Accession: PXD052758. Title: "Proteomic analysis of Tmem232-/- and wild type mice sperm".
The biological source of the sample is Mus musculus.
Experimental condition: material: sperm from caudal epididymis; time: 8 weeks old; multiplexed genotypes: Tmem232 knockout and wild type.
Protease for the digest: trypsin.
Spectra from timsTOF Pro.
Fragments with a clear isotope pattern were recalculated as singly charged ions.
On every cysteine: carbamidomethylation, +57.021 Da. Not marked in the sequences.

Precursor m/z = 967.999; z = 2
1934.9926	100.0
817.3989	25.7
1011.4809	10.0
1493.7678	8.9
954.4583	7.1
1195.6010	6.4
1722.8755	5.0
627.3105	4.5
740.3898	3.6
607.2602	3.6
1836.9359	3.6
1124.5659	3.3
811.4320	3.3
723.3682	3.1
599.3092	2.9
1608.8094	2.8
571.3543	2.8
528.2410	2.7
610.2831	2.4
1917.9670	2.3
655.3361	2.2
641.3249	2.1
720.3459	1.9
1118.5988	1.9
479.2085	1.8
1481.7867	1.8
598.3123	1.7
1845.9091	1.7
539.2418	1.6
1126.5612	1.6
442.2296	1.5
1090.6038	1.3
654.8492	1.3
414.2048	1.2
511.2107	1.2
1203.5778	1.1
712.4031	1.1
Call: VNIDGGAIALGHPLGASGCR - very strong
Modified residues: only the fixed ones
Elemental formula: C81H135N27O26S
Calculated monoisotopic mass: 1933.9792 Da
Share of listed intensity explained: 84%
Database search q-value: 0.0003
From protein: Acetyl-CoA acetyltransferase, cytosolic (Acat2, Q8CAY6)
Residues: 342-361
Residues whose order the peaks leave open: V1-D4, G5-A7, G15-A16, S17-R20
Peaks accounted for:
1934.9926	100.0 = precursor
817.3989	25.7 = y8
1011.4809	10.0 = y10
1493.7678	8.9 = y16
954.4583	7.1 = y9
1195.6010	6.4 = y12
1722.8755	5.0 = unassigned
627.3105	4.5 = b7
740.3898	3.6 = b8
607.2602	3.6 = y6
1836.9359	3.6 = unassigned
1124.5659	3.3 = y11
811.4320	3.3 = b9
723.3682	3.1 = b8-NH3
599.3092	2.9 = unassigned
1608.8094	2.8 = unassigned
571.3543	2.8 = unassigned
528.2410	2.7 = unassigned
610.2831	2.4 = b7-NH3
1917.9670	2.3 = unassigned
655.3361	2.2 = unassigned
641.3249	2.1 = unassigned
720.3459	1.9 = y7
1118.5988	1.9 = b12
479.2085	1.8 = y4
1481.7867	1.8 = unassigned
598.3123	1.7 = unassigned
1845.9091	1.7 = unassigned
539.2418	1.6 = b6-NH3
1126.5612	1.6 = unassigned
442.2296	1.5 = b4
1090.6038	1.3 = a12
654.8492	1.3 = y13 2+
414.2048	1.2 = unassigned
511.2107	1.2 = unassigned
1203.5778	1.1 = unassigned
712.4031	1.1 = a8